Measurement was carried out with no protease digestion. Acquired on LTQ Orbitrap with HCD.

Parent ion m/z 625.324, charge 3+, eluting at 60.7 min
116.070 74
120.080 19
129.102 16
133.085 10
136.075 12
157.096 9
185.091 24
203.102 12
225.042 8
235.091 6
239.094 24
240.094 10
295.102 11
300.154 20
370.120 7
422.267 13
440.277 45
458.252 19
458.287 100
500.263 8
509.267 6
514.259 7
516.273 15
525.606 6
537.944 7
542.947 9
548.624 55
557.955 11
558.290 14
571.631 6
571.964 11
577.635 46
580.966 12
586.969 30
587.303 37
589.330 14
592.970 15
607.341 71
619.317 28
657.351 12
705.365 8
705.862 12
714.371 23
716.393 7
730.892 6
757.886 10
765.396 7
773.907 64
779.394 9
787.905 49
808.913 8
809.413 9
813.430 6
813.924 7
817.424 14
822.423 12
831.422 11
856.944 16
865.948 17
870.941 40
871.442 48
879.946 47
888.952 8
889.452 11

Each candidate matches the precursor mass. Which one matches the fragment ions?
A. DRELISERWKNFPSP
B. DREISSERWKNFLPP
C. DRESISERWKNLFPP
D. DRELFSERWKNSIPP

A, which is DRELISERWKNFPSP.

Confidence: confident
Interpreted peaks: 116.070 y_1 | 203.102 y_2 | 300.154 y_3 | 516.273 y_8^2 | 514.259 b_4 | 714.371 b_6 | 500.263 b_8^2 | 657.351 b_10^2 | 787.905 b_12^2 | 879.946 b_14^2 | 185.091 y_2-H2O | 705.365 b_11-H2O^2 | 705.862 b_11-NH3^2 | 779.394 b_12-NH3^2 | 870.941 b_14-H2O^2 | 619.317 prec-H2O^3 | 120.080 F immonium | 871.442 b_14-H2O^2+i